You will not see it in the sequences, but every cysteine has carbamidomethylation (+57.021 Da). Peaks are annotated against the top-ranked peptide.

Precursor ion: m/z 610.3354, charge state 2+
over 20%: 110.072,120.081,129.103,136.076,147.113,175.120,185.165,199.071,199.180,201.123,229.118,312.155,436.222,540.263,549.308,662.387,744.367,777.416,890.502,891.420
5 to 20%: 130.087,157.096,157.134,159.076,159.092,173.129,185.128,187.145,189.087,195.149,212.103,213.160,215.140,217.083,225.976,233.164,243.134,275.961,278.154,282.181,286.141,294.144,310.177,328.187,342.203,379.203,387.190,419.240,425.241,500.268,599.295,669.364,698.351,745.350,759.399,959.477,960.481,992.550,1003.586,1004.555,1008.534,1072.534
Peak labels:
129.10,y1-H2O
130.09,y1-NH3
147.11,y1
189.09,a2
199.07,b2-H2O
217.08,b2
278.15,y2
312.16,b3-H2O
342.20,int(LLD)
379.20,y3
425.24,b4-H2O
436.22,y4
540.26,b5-H2O
549.31,y5
662.39,y6
759.40,y7-H2O
777.42,y7
890.50,y8
1003.59,y9
Call: ESLLDLLGTMK
Match confidence: 99%
Lower-ranked matches: n/a
Mods: none
Elemental formula: C53H94N12O18S
Calculated monoisotopic mass: 1218.6530 Da
Precursor error: +2.7 ppm
Intensity explained: 42%
Precursor neutral mass: 1218.656 Da
Residues the ladder does not order: E1-S2

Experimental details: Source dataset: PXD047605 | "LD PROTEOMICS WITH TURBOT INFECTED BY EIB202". Sample organism: Scophthalmus maximus. Conditions of this sample: material: liver lipid droplets; time: 48 hours post-injection; treatment: PBS injection (control). Digestion was done with trypsin. Instrument used: Q Exactive HF. Fragmentation used: HCD.